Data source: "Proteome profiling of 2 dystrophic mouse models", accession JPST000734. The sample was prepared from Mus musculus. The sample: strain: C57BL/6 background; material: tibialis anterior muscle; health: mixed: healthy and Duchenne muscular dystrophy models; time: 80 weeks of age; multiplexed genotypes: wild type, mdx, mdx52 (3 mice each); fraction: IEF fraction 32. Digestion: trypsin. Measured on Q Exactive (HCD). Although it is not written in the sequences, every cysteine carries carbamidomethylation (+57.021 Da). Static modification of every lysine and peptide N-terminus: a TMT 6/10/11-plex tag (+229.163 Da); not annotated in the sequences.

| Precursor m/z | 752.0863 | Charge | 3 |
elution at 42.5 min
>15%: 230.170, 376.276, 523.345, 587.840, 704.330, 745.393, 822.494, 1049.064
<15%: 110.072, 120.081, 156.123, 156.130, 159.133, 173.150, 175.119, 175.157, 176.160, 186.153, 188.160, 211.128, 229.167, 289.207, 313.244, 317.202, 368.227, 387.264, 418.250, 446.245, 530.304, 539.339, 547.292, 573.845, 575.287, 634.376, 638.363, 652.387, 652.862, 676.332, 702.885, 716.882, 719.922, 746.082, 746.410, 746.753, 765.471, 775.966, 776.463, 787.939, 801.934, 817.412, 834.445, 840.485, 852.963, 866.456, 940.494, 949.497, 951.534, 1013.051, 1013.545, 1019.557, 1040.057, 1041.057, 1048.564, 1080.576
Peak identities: 376.276: y1; 523.345: y2; 652.387: y3; 765.471: y4; 822.494: y5; 951.534: y6; 1080.576: y7; 775.966: y9++; 840.485: y10++; 317.202: b1; 446.245: b2; 575.287: b3; 704.330: b4; 817.412: b5; 587.840: b6++; 716.882: b8++; 745.393: b9++; 801.934: b10++; 866.456: b11++; 634.376: y3-H2O; 289.207: a1; 418.250: a2; 547.292: a3; 676.332: a4; 746.082: prec-H2O+++; 746.410: prec-NH3+++; 120.081: Imm-F; 230.170: cleaved tag; 776.463: y9++ M+1
Peptide: SEEQ[Deamidated]LKEEGIEFK
Probability: 0.99
Formula: C92[13C]12H167N18[15N]3O33; Calculated monoisotopic mass: 2253.2349 Da; Precursor error: +1.0 ppm; Explained intensity: 65%; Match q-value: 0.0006; Protein's organism: Mus musculus; Precursor neutral mass: 2253.237 Da; Stretches of unproven order: none